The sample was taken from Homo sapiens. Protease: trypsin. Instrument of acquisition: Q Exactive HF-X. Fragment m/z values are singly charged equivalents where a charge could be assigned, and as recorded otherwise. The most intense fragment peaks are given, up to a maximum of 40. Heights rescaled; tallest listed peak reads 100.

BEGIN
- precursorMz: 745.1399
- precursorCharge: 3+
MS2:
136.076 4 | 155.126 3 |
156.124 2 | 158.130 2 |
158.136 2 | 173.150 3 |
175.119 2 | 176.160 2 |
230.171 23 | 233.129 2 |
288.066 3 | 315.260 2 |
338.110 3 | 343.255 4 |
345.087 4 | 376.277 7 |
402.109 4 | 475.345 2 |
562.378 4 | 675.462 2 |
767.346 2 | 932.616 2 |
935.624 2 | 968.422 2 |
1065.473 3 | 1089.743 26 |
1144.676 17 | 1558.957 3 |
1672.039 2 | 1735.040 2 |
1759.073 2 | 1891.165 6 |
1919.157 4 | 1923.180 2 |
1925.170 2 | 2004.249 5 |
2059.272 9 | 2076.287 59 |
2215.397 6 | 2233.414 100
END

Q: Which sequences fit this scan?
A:
  [TMT6plex]-LGSK[TMT6plex]NADGK[TMT6plex]LSVK[TMT6plex] - very strong

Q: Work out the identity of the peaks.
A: cleaved tag = 230.171, a1 = 315.260, b1 = 343.255, y1 = 376.277, y2 = 475.345, y3 = 562.378, y4 = 675.462, y6 = 1089.743, b7 = 1144.676, b9 = 1558.957, b10 = 1672.039, b11 = 1759.073, y12 = 1891.165, p = 2233.414

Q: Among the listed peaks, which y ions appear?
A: y1, y2, y3, y4, y6 and y12.

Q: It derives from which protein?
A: Costars family protein ABRACL (ABRACL, Q9P1F3), residues 17 to 29.